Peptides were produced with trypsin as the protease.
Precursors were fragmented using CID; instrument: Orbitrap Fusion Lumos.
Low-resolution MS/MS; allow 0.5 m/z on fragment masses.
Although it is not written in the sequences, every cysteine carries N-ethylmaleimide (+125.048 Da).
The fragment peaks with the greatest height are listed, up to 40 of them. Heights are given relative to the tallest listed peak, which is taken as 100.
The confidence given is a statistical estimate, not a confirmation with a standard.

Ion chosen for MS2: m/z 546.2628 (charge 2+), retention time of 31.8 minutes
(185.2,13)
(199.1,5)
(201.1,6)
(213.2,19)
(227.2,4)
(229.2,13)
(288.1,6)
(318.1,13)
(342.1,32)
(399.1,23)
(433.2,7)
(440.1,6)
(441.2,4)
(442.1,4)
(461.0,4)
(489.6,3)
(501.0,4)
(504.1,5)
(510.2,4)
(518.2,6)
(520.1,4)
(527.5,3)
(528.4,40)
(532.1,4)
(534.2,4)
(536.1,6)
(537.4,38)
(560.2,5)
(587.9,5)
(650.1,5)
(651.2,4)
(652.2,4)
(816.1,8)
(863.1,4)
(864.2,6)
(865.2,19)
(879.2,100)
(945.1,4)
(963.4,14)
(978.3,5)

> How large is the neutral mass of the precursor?
The calculation (m/z − 1.00728) × 2 returns 1090.511 Da.

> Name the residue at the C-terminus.
Lysine (K)

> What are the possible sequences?
1) IVGGFNCEK - good

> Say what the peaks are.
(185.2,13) a2
(199.1,5) ?
(201.1,6) ?
(213.2,19) b2
(227.2,4) ?
(229.2,13) ?
(288.1,6) ?
(318.1,13) ?
(342.1,32) ?
(399.1,23) ?
(433.2,7) ?
(440.1,6) y7++
(441.2,4) ?
(442.1,4) ?
(461.0,4) ?
(489.6,3) y8++
(501.0,4) ?
(504.1,5) y3
(510.2,4) ?
(518.2,6) ?
(520.1,4) ?
(527.5,3) ?
(528.4,40) ?
(532.1,4) ?
(534.2,4) ?
(536.1,6) ?
(537.4,38) prec-H2O++
(560.2,5) a6
(587.9,5) ?
(650.1,5) ?
(651.2,4) ?
(652.2,4) ?
(816.1,8) b7
(863.1,4) ?
(864.2,6) ?
(865.2,19) ?
(879.2,100) y7
(945.1,4) b8
(963.4,14) ?
(978.3,5) y8

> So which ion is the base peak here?
Peak m/z 879.2 -> y7: the last 7 residues (GGFNCEK), charge 1+.

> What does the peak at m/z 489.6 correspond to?
The peak at m/z 489.6 is y8++: the last 8 residues (VGGFNCEK), charge 2+.

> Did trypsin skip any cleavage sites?
There are none.